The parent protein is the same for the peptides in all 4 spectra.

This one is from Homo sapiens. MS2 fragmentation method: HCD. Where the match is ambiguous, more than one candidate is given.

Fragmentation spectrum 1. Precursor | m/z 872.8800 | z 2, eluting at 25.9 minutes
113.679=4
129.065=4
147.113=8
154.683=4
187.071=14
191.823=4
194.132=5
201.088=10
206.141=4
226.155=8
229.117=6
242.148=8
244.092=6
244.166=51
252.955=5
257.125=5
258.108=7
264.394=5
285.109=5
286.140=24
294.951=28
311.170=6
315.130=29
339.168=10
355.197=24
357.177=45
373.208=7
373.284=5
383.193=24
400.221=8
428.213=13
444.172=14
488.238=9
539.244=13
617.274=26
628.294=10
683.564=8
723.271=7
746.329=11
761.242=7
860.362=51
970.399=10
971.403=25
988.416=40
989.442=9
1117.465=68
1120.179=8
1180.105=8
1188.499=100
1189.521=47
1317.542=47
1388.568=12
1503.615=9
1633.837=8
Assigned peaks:
m/z 129.065: b2
m/z 147.113: y1
m/z 187.071: int(DA)
m/z 201.088: int(AE)
m/z 226.155: y2-H2O
m/z 229.117: int(LD)
m/z 242.148: b3
m/z 244.092: int(NE)
m/z 244.166: y2
m/z 258.108: int(EQ)
m/z 286.140: int(GLD)
m/z 339.168: b4-H2O
m/z 355.197: y3-H2O
m/z 357.177: b4
m/z 373.208: y3
m/z 400.221: a5
m/z 428.213: b5
m/z 488.238: y4
m/z 539.244: b6-H2O
m/z 617.274: y5
m/z 628.294: b7
m/z 746.329: y6
m/z 860.362: y7
m/z 970.399: y8-H2O
m/z 971.403: y8-NH3
m/z 988.416: y8
m/z 1117.465: y9
m/z 1188.499: y10
m/z 1317.542: y11
m/z 1388.568: y12
m/z 1503.615: y13
Sequences that fit:
* AGLDAEAEQNEEDEPK 99%

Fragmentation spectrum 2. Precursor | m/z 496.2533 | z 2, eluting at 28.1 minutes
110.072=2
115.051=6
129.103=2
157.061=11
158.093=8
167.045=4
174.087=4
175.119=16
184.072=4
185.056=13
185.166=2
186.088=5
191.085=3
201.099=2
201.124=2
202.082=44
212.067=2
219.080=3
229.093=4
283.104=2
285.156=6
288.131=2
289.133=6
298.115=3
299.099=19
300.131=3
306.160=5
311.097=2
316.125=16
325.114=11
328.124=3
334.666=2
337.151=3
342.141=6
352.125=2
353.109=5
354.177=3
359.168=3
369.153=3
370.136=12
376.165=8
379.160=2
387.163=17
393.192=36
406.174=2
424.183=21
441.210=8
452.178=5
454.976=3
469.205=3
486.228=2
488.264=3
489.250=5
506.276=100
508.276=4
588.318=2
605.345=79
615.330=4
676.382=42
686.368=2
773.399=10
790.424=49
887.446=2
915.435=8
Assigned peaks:
m/z 158.093: y1-NH3
m/z 174.087: a2
m/z 175.119: y1
m/z 184.072: b2-H2O
m/z 185.056: b2-NH3
m/z 186.088: int(NA)
m/z 191.085: int(SM-CO)
m/z 201.099: int(NN-CO)
m/z 201.124: int(IS)
m/z 202.082: b2
m/z 219.080: int(SM)
m/z 229.093: int(NN)
m/z 285.156: int(NAV)
m/z 288.131: a3
m/z 289.133: y2-NH3
m/z 298.115: b3-H2O
m/z 299.099: b3-NH3
m/z 300.131: int(NNA)
m/z 306.160: y2
m/z 316.125: b3
m/z 359.168: a4
m/z 369.153: b4-H2O
m/z 370.136: b4-NH3
m/z 376.165: y3-NH3
m/z 387.163: b4
m/z 393.192: y3
m/z 469.205: b5-NH3
m/z 486.228: b5
m/z 488.264: y4-H2O
m/z 489.250: y4-NH3
m/z 506.276: y4
m/z 588.318: y5-NH3
m/z 605.345: y5
m/z 676.382: y6
m/z 773.399: y7-NH3
m/z 790.424: y7
m/z 887.446: y8-NH3
Sequences that fit:
* SNNAVISMR 99%

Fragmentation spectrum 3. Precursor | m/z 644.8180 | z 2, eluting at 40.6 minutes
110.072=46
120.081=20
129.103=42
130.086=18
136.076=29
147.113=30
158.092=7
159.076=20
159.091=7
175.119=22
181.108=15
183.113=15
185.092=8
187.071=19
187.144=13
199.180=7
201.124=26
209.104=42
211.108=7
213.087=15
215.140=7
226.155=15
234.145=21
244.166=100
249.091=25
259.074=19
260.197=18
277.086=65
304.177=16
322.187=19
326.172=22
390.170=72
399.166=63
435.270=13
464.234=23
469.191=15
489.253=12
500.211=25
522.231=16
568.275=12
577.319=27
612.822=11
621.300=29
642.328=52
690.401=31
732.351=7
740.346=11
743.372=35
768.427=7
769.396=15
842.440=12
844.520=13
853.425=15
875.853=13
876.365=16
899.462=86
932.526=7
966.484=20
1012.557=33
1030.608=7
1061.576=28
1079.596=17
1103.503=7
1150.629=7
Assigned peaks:
m/z 129.103: y1-H2O
m/z 130.086: y1-NH3
m/z 147.113: y1
m/z 159.091: W immonium
m/z 213.087: b2-CH4SO
m/z 226.155: y2-H2O
m/z 244.166: y2
m/z 249.091: a2
m/z 259.074: b2-H2O
m/z 277.086: b2
m/z 326.172: b3-CH4SO
m/z 390.170: b3
m/z 399.166: int(PWD)
m/z 500.211: int(TPWD)
m/z 642.328: y5
m/z 743.372: y6
m/z 842.440: y7
m/z 899.462: y8
m/z 1012.557: y9
Sequences that fit:
* M[Oxidation]EIGVTPWDPK 99%

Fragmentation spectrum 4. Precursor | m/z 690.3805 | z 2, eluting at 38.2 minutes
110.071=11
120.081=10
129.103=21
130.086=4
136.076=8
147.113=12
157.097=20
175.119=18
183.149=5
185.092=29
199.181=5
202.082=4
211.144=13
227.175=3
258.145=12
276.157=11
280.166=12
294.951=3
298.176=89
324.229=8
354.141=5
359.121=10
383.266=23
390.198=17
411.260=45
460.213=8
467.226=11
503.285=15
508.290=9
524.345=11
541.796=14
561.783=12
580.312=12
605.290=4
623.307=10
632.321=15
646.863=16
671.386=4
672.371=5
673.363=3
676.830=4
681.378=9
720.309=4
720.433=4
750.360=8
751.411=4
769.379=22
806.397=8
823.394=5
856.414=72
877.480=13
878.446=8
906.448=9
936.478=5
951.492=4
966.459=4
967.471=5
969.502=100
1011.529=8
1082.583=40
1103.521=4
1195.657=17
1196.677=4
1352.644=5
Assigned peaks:
m/z 110.071: H immonium
m/z 129.103: y1-H2O
m/z 130.086: y1-NH3
m/z 147.113: y1
m/z 157.097: a2
m/z 183.149: int(PL-CO)
m/z 185.092: b2
m/z 199.181: int(LI-CO)
m/z 211.144: int(PL)
m/z 227.175: int(LI)
m/z 258.145: y2-H2O
m/z 276.157: y2
m/z 280.166: b3-H2O
m/z 298.176: b3
m/z 324.229: int(PLI)
m/z 354.141: int(SHE)
m/z 383.266: a4
m/z 390.198: y3
m/z 411.260: b4
m/z 467.226: int(ISHE)
m/z 503.285: y4
m/z 524.345: b5
m/z 541.796: y9++
m/z 632.321: y5
m/z 646.863: y11++
m/z 681.378: prec-H2O++
m/z 769.379: y6
m/z 856.414: y7
m/z 877.480: b8
m/z 951.492: y8-H2O
m/z 969.502: y8
m/z 1082.583: y9
m/z 1195.657: y10
Sequences that fit:
* SPLIISHEINQ[Deamidated]K 99%

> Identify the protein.
G protein-activated inward rectifier potassium channel 4 (KCNJ5, P48544).

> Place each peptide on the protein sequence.
MEIGVTPWDPK (13-23), SNNAVISMR (203-211), SPLIISHEINQK (272-283), AGLDAEAEQNEEDEPK (392-407).

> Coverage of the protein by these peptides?
11%, that is 48 of 419 residues.